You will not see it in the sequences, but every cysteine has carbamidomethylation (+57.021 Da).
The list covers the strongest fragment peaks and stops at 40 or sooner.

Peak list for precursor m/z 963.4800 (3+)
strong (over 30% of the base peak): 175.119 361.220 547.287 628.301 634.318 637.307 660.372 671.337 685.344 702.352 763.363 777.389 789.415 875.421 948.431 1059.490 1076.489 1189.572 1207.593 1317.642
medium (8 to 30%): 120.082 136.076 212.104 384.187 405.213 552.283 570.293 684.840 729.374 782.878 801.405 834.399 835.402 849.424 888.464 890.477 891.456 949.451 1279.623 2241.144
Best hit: NPATSVTSQGTQTLALQLQNAETQTER as its M+1 isotope
Est. probability: 0.85
Monoisotopic mass: 2886.4319 Da | Intensity explained: 44% | Bonds covered: 13 of 26 | Neutral mass: 2887.418 Da (M+1 peak)
Peak assignments: 175.119 is y1, 405.213 is y3, 634.318 is y5, 763.363 is y6, 834.399 is y7, 948.431 is y8, 1076.489 is y9, 1189.572 is y10, 1317.642 is y11, 212.104 is b2, 384.187 is b4, 570.293 is b6, 671.337 is b7, 1059.490 is y9-17, 552.283 is b6-18, 835.402 is y7+i

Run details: Sample: Homo sapiens. Proteolysis was carried out with trypsin. Frag. method: HCD.